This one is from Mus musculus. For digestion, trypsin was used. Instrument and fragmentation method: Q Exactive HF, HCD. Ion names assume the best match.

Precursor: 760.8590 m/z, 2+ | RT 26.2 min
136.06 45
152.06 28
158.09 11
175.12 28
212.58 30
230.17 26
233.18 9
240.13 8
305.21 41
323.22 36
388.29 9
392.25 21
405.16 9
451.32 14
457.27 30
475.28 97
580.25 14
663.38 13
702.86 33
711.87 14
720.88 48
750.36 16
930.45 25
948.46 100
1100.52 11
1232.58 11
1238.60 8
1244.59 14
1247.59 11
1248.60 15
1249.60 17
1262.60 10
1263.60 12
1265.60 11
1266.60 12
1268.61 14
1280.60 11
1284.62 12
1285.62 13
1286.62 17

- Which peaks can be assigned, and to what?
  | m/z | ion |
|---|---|
| 158.09 | y1-NH3+ |
| 175.12 | y1+ |
| 305.21 | whole tag |
| 392.25 | b1+ |
| 405.16 | y3-NH3+ |
| 475.28 | b2-H3PO4+ |
| 580.25 | y5+ |
| 711.87 | precursor-H3PO4++ |
| 750.36 | y7+ |
| 930.45 | y9-H2O+ |
| 948.46 | y9+ |

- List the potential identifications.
  (tmtpro)-ST(ph)PTGISASC(cam)R
Probability correct: 98%